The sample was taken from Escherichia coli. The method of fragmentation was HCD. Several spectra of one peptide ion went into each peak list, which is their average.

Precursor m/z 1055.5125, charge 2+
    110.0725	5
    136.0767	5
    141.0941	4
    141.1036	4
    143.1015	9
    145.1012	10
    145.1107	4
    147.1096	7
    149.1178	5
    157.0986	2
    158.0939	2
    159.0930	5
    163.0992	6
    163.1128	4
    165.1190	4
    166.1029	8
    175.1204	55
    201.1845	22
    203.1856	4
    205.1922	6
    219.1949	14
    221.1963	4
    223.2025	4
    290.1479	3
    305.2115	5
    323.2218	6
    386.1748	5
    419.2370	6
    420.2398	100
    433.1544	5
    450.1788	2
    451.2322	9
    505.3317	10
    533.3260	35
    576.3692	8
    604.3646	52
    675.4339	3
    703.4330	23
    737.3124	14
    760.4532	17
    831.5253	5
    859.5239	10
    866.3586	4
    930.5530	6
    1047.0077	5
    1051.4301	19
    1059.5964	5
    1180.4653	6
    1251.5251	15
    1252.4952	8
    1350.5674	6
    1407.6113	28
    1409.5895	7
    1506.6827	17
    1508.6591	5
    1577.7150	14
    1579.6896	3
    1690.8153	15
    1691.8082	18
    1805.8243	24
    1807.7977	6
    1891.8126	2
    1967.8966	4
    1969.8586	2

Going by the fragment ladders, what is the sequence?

From precursor m/z 1055.5125 and charge 2+, the neutral mass comes to 2109.010 Da.

Starting from water plus a proton (19.018), the y series reads from the C-terminus:
y1 175.1204: +156.1026 = R
y2 290.1479: +115.0275 = D
y ion 450.1788: +160.0309 = a gap that could be C + G
y ion 737.3124: +287.1336 = a gap that could be M + R, or T + W
y ion 866.3586: +129.0462 = E
y ion 1051.4301: +185.0715 = a gap that could be A + N, or G + Q
y ion 1180.4653: +129.0352 = E
y ion 1350.5674: +170.1021 = a gap that could be A + V, or G + L/I
The whole peptide (MH+) lies 759.45 above the last y ion, matching a stretch that the mass alone does not identify

b ladder, read from the N-terminal end, beginning with a proton (1.007):
b1 420.2398: +419.2325 = D with the terminal +304.21
b2 533.3260: +113.0862 = L/I
b3 604.3646: +71.0386 = A
b4 703.4330: +99.0684 = V
b5 760.4532: +57.0202 = G
b6 859.5239: +99.0707 = V
b7 930.5530: +71.0291 = A
b8 1059.5964: +129.0434 = E

Sequence with mass gaps: [+304.2054]-DLAVGVAE[185.0715 Da]E[287.1336 Da][160.0309 Da]DR. Leu and Ile weigh the same, so both are written L.

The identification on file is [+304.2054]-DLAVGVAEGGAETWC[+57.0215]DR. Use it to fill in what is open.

GGA weighs 185.080, for the gap of 185.0715.
TW weighs 287.127, for the gap of 287.1336.
C[+57.0215] weighs 160.031, for the gap of 160.0309.
Total: 2109.010 Da calculated, 2109.010 Da from the precursor.

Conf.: high
Annotation: 157.10 (VG internal), 158.09 (y1-NH3+), 159.09 (immonium W), 175.12 (y1+), 290.15 (y2+), 305.21 (cleaved tag), 420.24 (b1+), 433.15 (y3-NH3+), 450.18 (y3+), 505.33 (a2+), 533.33 (b2+), 576.37 (a3+), 604.36 (b3+), 675.43 (a4+), 703.43 (b4+), 737.31 (y5+), 760.45 (b5+), 831.53 (a6+), 859.52 (b6+), 866.36 (y6+), 930.55 (b7+), 1047.01 (prec-NH3++), 1051.43 (y9+), 1059.60 (b8+), 1180.47 (y10+), 1251.53 (y11+), 1350.57 (y12+), 1407.61 (y13+), 1506.68 (y14+), 1577.72 (y15+), 1690.82 (y16+), 1691.81 (y16+ iso1)